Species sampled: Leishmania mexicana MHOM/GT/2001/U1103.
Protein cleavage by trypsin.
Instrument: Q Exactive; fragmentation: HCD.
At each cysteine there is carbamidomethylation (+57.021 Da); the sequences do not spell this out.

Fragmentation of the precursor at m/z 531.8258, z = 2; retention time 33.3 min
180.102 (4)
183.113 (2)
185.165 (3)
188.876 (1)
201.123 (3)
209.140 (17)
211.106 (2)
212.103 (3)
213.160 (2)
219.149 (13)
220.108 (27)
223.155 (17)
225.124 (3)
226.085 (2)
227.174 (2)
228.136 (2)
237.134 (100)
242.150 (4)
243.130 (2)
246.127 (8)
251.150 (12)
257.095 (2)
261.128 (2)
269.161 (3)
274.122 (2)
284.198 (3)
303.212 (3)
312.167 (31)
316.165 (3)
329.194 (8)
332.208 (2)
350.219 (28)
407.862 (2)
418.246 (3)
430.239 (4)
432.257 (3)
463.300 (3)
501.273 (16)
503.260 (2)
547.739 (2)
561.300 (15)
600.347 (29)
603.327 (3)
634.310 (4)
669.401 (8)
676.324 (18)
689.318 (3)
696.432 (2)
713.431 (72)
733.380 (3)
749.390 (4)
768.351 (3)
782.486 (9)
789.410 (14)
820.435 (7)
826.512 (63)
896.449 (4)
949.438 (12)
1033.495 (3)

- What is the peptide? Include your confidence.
  VHILVATPGR
Conf.: 99%
Could also be: -

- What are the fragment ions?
  b2 = 237.13, y7 = 713.43, y8 = 826.51, y3-NH3 = 312.17, y6 = 600.35, b3 = 350.22, a2 = 209.14, internal HI-CO = 223.16, y5 = 501.27, internal HI = 251.15, y3 = 329.19, y4 = 430.24, b4 = 463.30, internal LV-CO = 185.17, internal LVA = 284.20, internal LV = 213.16, internal IL = 227.17, b3-H2O = 332.21
Probable co-eluting peptide: ICIDESVAR, 2+, precursor 531.77. Ions: b2 = 274.12, y4 = 432.26, y5 = 561.30, y6 = 676.32, y7 = 789.41, y8 = 949.44